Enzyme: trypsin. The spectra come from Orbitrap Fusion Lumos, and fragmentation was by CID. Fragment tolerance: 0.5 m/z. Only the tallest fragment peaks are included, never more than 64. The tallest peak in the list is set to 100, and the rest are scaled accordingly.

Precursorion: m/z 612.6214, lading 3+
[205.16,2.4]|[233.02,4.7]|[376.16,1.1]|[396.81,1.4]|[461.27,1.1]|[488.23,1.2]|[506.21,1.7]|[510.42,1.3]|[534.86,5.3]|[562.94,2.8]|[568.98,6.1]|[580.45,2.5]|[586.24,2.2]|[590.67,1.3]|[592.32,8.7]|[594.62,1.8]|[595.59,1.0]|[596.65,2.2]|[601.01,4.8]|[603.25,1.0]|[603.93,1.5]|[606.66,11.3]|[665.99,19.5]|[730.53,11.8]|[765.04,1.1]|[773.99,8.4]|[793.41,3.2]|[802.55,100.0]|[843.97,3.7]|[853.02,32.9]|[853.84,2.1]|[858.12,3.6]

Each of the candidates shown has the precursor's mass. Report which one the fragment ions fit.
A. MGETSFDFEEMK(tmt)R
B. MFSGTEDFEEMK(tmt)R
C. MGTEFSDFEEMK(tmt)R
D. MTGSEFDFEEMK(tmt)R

Option: D; peptide: MTGSEFDFEEMK(tmt)R. Matched b and y ions per candidate: 7 for A, 5 for B, 6 for C and 11 for D.

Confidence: confident
Fragment matches:
205.16  a2
233.02  b2
534.86  y6 2+
568.98  y12 3+
592.32  y7 2+
606.66  precursor-H2O 3+
665.99  y8 2+
730.53  y9 2+
773.99  y10 2+
793.41  y11-H2O 2+
802.55  y11 2+
843.97  y12-H2O 2+
853.02  y12 2+